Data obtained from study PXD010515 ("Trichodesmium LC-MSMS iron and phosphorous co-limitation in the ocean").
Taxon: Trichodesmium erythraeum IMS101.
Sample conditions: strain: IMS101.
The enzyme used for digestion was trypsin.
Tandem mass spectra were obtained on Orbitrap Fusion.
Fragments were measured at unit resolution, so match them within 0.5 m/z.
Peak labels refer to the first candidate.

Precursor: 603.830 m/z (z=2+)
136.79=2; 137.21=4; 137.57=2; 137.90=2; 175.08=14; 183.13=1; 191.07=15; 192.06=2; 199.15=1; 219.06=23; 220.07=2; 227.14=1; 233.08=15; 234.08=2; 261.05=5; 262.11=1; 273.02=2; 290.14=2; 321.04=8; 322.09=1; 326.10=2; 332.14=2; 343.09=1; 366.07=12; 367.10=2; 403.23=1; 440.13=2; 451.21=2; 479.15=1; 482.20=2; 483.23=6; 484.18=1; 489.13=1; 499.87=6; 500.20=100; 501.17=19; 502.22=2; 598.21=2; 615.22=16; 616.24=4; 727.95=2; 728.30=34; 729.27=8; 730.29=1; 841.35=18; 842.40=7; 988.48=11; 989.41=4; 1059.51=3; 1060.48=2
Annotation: 175.08: y1 +R, 500.20: y4 +PID, 615.22: y5 +D, 728.30: y6 +I, 841.35: y7 +I, 988.48: y8 +F, 1059.51: y9 +A, 219.06: b2 +FA, 366.07: b3 +F, 483.23: y4-NH3, 598.21: y5-NH3, 191.07: a2, 451.21: a4, 367.10: b3 isotope, 484.18: y4-NH3 isotope, 501.17: y4 isotope, 616.24: y5 isotope, 729.27: y6 isotope, 842.40: y7 isotope, 989.41: y8 isotope, 1060.48: y9 isotope
Candidates, best first: {"FAFIIDPIDR": "99%"}
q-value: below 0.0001
Observed mass: 1205.645 Da
Residues whose order the peaks leave open: P7-D9